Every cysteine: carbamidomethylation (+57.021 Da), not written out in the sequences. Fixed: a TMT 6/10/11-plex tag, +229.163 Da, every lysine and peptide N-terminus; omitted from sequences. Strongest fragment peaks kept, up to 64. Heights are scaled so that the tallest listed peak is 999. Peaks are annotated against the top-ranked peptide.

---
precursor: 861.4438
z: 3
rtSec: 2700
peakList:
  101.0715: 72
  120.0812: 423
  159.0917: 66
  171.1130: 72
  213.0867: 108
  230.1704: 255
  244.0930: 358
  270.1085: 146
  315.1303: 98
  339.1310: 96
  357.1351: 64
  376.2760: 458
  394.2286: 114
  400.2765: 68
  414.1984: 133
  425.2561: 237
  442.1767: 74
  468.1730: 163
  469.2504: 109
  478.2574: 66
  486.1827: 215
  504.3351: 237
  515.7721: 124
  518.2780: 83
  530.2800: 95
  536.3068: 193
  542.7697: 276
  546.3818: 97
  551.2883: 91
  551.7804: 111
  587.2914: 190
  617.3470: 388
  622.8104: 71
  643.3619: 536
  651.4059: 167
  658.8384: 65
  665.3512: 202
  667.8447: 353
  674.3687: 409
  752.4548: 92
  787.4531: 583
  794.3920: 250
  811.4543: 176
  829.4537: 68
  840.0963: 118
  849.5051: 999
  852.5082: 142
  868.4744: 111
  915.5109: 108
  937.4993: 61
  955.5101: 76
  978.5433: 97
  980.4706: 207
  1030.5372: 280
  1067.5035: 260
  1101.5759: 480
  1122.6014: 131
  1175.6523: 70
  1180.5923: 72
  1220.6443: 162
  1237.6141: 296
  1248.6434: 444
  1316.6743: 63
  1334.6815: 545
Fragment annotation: 849.5051 (y(5)), 787.4531 (b(6)), 1334.6815 (y(10)), 1101.5759 (b(9)), 376.2760 (y(1)), 1248.6434 (b(10)), 120.0812 (imm. F), 674.3687 (b(5)), 617.3470 (b(4)), 244.0930 (QD internal), 667.8447 (y(10)^2), 1030.5372 (b(8)), 230.1704 (whole tag), 504.3351 (y(2)), 425.2561 (y(5)^2), 486.1827 (PDGSE internal), 651.4059 (y(3)), 1220.6443 (a(10)), 270.1085 (PDG internal), 414.1984 (GIQD internal), 1122.6014 (y(8)), 213.0867 (PD internal), 915.5109 (b(7)), 315.1303 (QDA internal), 978.5433 (y(6)), 752.4548 (y(4)), 518.2780 (b(3)), 171.1130 (GI internal), 101.0715 (imm. Q), 658.8384 (y(10)-H2O^2), 1316.6743 (y(10)-H2O)
Candidates, best first:
1. SNSVGIQDAFPDGSEPTFQK - 0.99
PTMs: only the fixed ones | Formula: C108[13C]8H178N26[15N]2O38 | Monoisotopic mass: 2581.3066 Da | Matched intensity: 64% | Bonds covered: 15 of 19 | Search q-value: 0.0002 | Protein's organism: Rattus norvegicus | Residues whose order the peaks leave open: S1-S3, P11-D12, G13-S14

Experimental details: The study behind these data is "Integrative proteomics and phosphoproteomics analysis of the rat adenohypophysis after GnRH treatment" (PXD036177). Organism of origin: Rattus norvegicus. Experimental condition: material: adenohypophysis; multiplexed conditions: negative control and GnRH (gonadorelin) treated. The peptides come from proteins digested with trypsin. Instrument used: Q Exactive HF. Fragmentation used: HCD.